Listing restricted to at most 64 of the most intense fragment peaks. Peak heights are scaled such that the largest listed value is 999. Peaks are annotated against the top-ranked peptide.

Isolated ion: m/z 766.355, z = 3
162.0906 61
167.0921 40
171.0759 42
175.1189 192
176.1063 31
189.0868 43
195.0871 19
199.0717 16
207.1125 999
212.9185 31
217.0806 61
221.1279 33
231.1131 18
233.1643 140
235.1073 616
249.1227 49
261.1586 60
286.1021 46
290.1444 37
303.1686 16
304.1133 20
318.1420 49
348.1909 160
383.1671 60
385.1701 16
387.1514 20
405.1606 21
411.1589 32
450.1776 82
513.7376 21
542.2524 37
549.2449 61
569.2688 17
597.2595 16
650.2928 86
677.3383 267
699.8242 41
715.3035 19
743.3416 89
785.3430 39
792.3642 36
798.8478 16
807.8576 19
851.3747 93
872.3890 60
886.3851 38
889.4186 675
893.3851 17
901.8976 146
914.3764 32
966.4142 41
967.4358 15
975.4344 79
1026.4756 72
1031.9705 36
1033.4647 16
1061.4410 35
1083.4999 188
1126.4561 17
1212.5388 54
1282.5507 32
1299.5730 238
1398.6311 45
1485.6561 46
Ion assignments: 207.1125 (a2), 889.4186 (y7), 235.1073 (b2), 677.3383 (y5), 1299.5730 (y11), 175.1189 (y1), 1083.4999 (y9), 348.1909 (b3), 901.8976 (y16 2+), 233.1643 (internal-FL-CO), 851.3747 (y15 2+), 743.3416 (y13 2+), 650.2928 (y11 2+), 450.1776 (y3), 975.4344 (y17 2+), 1026.4756 (y8), 217.0806 (y3-NH3 2+), 549.2449 (y4), 261.1586 (internal-FL), 872.3890 (y7-NH3), 1212.5388 (y10), 249.1227 (internal-FT), 286.1021 (internal-SES-H2O), 1485.6561 (y13), 1398.6311 (y12), 189.0868 (internal-TS), 171.0759 (internal-TS-H2O), 699.8242 (y12 2+), 167.0921 (internal-GH-CO), 290.1444 (y2), 542.2524 (y9 2+), 1031.9705 (y18 2+), 792.3642 (y6), 221.1279 (internal-FT-CO), 1282.5507 (y11-NH3), 411.1589 (internal-SEGH), 405.1606 (internal-TSES), 513.7376 (y8 2+), 304.1133 (internal-SES), 195.0871 (internal-GH), 807.8576 (y14 2+), 715.3035 (internal-PDKVC[+57.0215]D), 231.1131 (internal-FT-H2O), 893.3851 (y16-NH3 2+), 798.8478 (y14-H2O 2+)
First choice: SFLFTSESVSEGHPDKVC[+57.0215]DR
Confidence: confident, 99%
Formula: C98H149N27O35S
Bond coverage: 18 of 19

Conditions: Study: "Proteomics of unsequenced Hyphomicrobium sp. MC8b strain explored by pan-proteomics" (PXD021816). Sample source (organism): Hyphomicrobium sp. MC8b. Sample details: strain: MC8b; material: cells; medium: mineral minimal medium; time: exponential phase; genome: PRJEB40967. Digestion was done with trypsin. Analysis was carried out on Q Exactive HF.